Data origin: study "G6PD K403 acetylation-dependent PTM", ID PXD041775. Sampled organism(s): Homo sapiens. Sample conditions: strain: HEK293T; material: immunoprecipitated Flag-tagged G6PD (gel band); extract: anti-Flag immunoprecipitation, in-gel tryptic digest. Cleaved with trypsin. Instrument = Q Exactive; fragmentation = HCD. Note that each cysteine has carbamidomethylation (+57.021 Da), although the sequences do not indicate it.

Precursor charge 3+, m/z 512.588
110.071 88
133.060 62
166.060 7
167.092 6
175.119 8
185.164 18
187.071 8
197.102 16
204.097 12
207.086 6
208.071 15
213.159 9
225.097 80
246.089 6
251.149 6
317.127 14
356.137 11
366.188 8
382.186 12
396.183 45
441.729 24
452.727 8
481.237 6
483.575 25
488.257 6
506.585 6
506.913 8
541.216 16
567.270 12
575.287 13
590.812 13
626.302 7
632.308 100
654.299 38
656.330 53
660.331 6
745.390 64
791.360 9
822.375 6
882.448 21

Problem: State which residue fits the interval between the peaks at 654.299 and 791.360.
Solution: Gap: 137.061 | Match: histidine (H) | Residue mass: 137.059

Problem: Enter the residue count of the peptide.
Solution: Number of residues: 14.

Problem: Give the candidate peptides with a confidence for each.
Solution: SHMNALHLGSQANR (confidence 99%)

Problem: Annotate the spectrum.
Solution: 175.119 y1+ | 488.257 y4+ | 575.287 y5+ | 632.308 y6+ | 745.390 y7+ | 882.448 y8+ | 441.729 y8++ | 590.812 y11++ | 656.330 y12++ | 483.575 y13+++ | 225.097 b2+ | 356.137 b3+ | 541.216 b5+ | 654.299 b6+ | 791.360 b7+ | 396.183 b7++ | 452.727 b8++ | 481.237 b9++ | 207.086 b2-H2O+ | 197.102 a2+ | 626.302 a6+ | 506.585 p-H2O+++ | 506.913 p-NH3+++ | 246.089 MN internal | 251.149 LH internal | 317.127 MNA internal | 110.071 imm. H